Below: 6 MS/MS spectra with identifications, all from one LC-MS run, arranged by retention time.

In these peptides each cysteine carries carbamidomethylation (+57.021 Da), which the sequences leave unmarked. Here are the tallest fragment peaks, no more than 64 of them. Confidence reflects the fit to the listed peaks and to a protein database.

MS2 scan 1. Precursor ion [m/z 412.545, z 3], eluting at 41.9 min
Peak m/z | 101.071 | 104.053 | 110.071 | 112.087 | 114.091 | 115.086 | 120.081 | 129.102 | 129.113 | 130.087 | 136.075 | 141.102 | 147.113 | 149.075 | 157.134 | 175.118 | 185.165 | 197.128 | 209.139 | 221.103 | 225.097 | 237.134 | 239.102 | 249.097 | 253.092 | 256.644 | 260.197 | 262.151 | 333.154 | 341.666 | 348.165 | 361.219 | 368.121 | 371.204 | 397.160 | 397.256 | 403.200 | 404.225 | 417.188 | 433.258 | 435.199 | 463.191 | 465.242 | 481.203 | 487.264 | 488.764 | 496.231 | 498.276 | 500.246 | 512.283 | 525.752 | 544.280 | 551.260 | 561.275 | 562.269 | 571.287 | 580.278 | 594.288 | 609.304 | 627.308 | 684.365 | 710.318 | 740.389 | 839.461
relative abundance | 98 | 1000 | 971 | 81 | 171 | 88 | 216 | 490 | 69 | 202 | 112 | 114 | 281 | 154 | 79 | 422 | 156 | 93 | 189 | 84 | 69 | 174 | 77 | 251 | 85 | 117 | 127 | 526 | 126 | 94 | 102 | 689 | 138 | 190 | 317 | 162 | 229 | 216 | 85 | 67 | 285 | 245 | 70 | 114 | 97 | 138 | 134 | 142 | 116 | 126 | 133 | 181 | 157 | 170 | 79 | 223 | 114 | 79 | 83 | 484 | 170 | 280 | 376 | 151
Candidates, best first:
  MQHVIDDHLK: 99%
Fragment matches:
101.071,Q immonium
104.053,M immonium
110.071,H immonium
129.102,y1-H2O
130.087,y1-NH3
147.113,y1
256.644,y4++
260.197,y2
368.121,internal-DDH
397.160,b3
397.256,y3
465.242,internal-HVID
481.203,internal-IDDH
488.764,y8++
496.231,b4
512.283,y4
544.280,y9-NH3++
609.304,y5-H2O
627.308,y5
740.389,y6
839.461,y7

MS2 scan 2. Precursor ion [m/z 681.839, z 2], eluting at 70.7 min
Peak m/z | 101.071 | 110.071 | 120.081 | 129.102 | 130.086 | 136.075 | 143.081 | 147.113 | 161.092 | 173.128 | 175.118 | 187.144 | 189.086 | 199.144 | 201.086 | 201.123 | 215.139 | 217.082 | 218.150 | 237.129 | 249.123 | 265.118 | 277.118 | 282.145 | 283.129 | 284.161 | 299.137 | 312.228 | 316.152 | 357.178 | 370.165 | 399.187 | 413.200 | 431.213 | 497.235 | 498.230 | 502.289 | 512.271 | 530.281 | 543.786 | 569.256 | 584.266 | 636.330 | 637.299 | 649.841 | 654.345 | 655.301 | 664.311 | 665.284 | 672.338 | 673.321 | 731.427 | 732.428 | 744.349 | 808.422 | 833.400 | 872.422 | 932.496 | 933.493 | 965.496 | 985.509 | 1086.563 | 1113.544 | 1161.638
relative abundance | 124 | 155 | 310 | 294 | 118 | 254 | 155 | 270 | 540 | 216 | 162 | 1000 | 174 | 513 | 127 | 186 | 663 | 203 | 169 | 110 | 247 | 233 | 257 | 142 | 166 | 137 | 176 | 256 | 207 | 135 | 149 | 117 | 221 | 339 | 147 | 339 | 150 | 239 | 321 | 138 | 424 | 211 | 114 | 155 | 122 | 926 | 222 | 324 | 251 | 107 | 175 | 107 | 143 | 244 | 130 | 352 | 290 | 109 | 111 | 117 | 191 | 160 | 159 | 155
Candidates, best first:
  TISEVPTASSASAAA: 90%
Fragment matches:
143.081,y2-H2O
161.092,y2
187.144,a2
215.139,b2
284.161,b3-H2O
316.152,internal-SEV
357.178,internal-PTAS
413.200,b4-H2O
431.213,b4
502.289,a5
512.271,b5-H2O
530.281,b5
673.321,prec-NH3++
833.400,y10
1113.544,b12-H2O

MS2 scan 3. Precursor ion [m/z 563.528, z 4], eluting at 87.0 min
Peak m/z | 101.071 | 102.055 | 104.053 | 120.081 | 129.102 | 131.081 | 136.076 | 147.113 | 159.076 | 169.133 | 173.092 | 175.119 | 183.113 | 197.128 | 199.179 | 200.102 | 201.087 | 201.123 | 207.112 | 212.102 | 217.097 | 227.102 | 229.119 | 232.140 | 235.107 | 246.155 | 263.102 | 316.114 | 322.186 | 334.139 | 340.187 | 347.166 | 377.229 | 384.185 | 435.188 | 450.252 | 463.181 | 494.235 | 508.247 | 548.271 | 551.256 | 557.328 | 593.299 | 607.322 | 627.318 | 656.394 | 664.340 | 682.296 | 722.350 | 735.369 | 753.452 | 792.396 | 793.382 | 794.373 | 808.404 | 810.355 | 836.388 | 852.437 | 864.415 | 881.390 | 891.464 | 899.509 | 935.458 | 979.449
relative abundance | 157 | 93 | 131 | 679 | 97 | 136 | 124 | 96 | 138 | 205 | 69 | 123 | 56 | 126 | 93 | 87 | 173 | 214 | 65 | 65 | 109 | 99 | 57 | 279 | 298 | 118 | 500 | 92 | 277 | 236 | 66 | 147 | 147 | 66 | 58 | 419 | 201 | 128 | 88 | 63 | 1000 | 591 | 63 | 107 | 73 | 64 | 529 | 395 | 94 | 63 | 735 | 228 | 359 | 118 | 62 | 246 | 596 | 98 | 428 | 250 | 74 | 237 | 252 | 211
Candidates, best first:
  ASGSVVVAHYAGATVAQMNDFR: 90%
Fragment matches:
101.071,Q immonium
104.053,M immonium
120.081,F immonium
131.081,a2
136.076,Y immonium
159.076,b2
175.119,y1
200.102,internal-AGA
322.186,y2
384.185,b5-H2O
551.256,y4
627.318,b14-H2O++
682.296,y5
810.355,y6
881.390,y7
Another precursor seems to contribute: DGVLHAENVPVPEIAK/3 at m/z 563.31, with y1 147.113, y5 557.328, b6 593.299, y6 656.394, b7 722.350, y7 753.452, b8 836.388, b9 935.458

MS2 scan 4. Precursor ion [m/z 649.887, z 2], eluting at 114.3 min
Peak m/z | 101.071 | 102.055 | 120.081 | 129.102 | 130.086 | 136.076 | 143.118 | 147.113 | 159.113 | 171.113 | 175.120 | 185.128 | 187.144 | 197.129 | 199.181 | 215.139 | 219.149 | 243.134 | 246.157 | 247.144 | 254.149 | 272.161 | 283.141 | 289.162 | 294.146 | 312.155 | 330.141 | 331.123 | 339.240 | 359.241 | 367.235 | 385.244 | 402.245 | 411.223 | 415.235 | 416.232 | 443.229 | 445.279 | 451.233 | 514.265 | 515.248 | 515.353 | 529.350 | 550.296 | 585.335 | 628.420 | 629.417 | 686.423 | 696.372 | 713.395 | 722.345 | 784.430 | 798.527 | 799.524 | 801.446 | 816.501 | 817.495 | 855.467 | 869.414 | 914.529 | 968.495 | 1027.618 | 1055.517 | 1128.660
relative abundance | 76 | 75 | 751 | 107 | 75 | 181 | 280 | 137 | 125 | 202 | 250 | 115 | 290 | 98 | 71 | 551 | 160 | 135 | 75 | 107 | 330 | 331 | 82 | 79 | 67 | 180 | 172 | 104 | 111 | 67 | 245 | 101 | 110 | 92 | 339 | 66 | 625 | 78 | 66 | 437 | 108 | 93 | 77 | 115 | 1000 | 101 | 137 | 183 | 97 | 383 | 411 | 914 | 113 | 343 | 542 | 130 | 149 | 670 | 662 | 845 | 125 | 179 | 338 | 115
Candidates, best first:
  GLTILDLQNAIK: 99%
Fragment matches:
101.071,Q immonium
129.102,y1-H2O
130.086,y1-NH3
143.118,a2
147.113,y1
171.113,b2
254.149,b3-H2O
272.161,b3
367.235,b4-H2O
385.244,b4
445.279,y4
686.423,y6
801.446,y7
914.529,y8
1027.618,y9
1128.660,y10
Another precursor seems to contribute: ELSVFGDVFER/2 at m/z 649.33, with y1 175.120, b2 243.134, y3 451.233, y4 550.296, y6 722.345, y7 869.414, y9 1055.517

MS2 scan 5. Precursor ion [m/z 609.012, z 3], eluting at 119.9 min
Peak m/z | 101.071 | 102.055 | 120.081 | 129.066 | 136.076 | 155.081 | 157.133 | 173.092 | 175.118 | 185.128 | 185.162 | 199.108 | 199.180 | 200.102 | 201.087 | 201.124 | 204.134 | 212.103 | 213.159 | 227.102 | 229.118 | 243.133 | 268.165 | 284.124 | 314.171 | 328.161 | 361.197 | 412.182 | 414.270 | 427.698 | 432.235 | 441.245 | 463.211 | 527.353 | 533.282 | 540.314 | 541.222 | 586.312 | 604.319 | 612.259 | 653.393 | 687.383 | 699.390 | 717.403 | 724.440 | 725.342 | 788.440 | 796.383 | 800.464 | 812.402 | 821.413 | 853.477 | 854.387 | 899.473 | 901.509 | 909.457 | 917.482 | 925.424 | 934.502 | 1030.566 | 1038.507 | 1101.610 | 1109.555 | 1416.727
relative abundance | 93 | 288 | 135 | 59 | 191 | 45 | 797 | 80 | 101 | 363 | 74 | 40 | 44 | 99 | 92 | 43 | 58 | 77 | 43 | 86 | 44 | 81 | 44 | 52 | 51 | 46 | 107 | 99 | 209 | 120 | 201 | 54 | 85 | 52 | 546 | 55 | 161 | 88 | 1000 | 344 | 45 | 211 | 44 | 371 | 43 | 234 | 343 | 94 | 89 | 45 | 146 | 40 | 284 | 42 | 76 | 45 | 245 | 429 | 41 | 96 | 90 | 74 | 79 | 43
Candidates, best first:
  GAAQIVIAEATICLPLGK: 90%
Fragment matches:
101.071,a2
102.055,E immonium
129.066,b2
200.102,b3
204.134,y2
328.161,b4
414.270,y4
441.245,b5
527.353,y5
540.314,b6
653.393,b7
687.383,y6
724.440,b8
800.464,y7
853.477,b9
901.509,y8
1101.610,y10
Another precursor seems to contribute: AIPEGQEALEAIATAWR/3 at m/z 609.32, with y1 175.118, b2 185.128, y2 361.197, y3 432.235, y4 533.282, y5 604.319, y6 717.403, b7 725.342, y7 788.440, b8 796.383, y8 917.482, y9 1030.566, b10 1038.507

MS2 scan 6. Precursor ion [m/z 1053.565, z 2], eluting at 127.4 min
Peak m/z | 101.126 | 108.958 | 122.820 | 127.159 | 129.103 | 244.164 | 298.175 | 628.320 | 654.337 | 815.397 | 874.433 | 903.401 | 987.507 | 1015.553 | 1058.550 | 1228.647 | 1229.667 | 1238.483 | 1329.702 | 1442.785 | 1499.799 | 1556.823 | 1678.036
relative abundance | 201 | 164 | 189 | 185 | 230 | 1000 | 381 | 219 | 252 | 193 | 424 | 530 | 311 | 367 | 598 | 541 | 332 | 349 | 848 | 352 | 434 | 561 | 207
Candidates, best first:
  TTLSFGGLTGIALWDITDPK: 90%
Fragment matches:
129.103,y1-H2O
244.164,y2
298.175,b3-H2O
874.433,y7
987.507,y8
1058.550,y9
1228.647,y11
1329.702,y12
1442.785,y13
1499.799,y14
1556.823,y15

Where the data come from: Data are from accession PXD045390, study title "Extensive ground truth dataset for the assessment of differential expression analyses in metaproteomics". Digested with trypsin. Tandem mass spectra were obtained on Orbitrap Exploris 480 by means of HCD fragmentation.